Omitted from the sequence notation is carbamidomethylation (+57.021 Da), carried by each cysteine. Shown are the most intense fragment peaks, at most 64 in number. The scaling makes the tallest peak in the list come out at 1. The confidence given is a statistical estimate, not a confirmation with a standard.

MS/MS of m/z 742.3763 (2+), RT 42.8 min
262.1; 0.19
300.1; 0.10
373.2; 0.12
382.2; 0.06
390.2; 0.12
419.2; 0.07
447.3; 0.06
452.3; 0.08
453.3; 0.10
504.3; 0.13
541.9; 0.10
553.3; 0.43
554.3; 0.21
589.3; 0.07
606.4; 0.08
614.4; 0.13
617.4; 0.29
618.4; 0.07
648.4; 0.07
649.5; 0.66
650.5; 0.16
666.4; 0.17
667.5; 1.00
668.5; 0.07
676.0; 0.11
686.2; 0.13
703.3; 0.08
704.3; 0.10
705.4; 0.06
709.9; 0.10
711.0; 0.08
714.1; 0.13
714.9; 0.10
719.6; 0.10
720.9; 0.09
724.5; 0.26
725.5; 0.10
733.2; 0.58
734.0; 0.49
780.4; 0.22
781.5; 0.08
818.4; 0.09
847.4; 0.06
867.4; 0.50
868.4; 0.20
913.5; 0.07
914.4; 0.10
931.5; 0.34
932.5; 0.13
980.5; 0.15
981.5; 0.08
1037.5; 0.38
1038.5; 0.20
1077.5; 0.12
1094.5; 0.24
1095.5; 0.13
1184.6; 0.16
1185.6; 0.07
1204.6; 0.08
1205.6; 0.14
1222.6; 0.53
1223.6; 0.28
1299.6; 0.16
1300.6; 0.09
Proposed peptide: IADFGLSNLYQKD, 99%
Chemical formula: C67H102N16O22; Calculated monoisotopic mass: 1482.7355 Da; Precursor mass error: +1.7 ppm; Bonds covered: 11 of 12; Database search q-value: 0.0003; Measured neutral mass: 1482.738 Da; Order not shown by the fragments: I1-A2
Fragment matches:
262.1  y2
300.1  b3
373.2  y3-NH3
390.2  y3
419.2  a4
447.3  b4
504.3  b5
553.3  y4
554.3  y4 isotope
589.3  a6
617.4  b6
618.4  b6 isotope
648.4  y5-H2O
666.4  y5
676.0  b12 2+
704.3  b7
733.2  precursor-H2O 2+
780.4  y6
781.5  y6 isotope
818.4  b8
867.4  y7
868.4  y7 isotope
913.5  b9-H2O
914.4  b9-NH3
931.5  b9
932.5  b9 isotope
980.5  y8
981.5  y8 isotope
1037.5  y9
1038.5  y9 isotope
1077.5  b10-NH3
1094.5  b10
1095.5  b10 isotope
1184.6  y10
1185.6  y10 isotope
1204.6  b11-H2O
1205.6  b11-NH3
1222.6  b11
1223.6  b11 isotope
1299.6  y11
1300.6  y11 isotope

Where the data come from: Conditions of this sample: run type: standard; material: synthetic tryptic peptide pool. Spectra from Orbitrap Fusion ETD, fragmentation method CID. Fragment m/z values are accurate only to about 0.5. These are synthetic peptides, not a digest.